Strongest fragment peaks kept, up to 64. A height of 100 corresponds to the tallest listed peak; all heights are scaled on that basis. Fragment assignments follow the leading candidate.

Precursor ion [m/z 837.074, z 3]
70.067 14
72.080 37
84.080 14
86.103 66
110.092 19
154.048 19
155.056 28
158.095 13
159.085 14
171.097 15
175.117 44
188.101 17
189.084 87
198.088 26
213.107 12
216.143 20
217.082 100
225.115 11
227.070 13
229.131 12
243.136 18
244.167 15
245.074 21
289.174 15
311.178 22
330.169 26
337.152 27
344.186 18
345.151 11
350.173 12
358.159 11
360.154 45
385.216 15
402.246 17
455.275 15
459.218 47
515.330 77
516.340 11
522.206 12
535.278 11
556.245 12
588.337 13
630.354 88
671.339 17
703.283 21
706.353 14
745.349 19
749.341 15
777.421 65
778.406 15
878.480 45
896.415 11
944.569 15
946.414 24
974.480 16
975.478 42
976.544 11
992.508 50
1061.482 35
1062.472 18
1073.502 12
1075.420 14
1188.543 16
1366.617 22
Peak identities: y_1 +R at 175.117; y_3 +LN at 402.246; y_4 +I at 515.330; y_5 +D at 630.354; y_6 +F at 777.421; y_7 +T at 878.480; y_8 +N at 992.508; b_2 +SE at 217.082; b_3 +L at 330.169; b_4 +E at 459.218; b_8 at 946.414; b_9 +D at 1061.482; y_1-NH3 at 158.095; y_3-NH3 at 385.216; y_8-H2O at 974.480; y_8-NH3 at 975.478; b_5-H2O at 556.245; a_2 at 189.084; ED-H2O internal at 227.070; EL internal at 243.136; ED internal at 245.074; LED internal at 358.159; PFD internal at 360.154; PFDVED internal at 703.283; immonium P at 70.067; immonium V at 72.080; immonium K-NH3 at 84.080; y_4+i at 516.340; b_9+i at 1062.472
Suggested sequence: SELEDKPFDVEDLNTFDILNR
P(correct): 99%
Mods: none; Formula: C110H169N27O40; Calculated monoisotopic mass: 2508.2020 Da; Matched intensity: 63%; Cleavages seen: 12 of 20; Protein's organism: Apis mellifera

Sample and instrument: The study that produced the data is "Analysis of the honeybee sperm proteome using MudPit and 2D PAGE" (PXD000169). The sample analysed here came from Apis mellifera. Sample details: material: sperm; time: adult male, 2-3 weeks after emergence; method: MudPIT, strong cation exchange then C18, Agilent QTOF. Digestion of the proteins employed trypsin.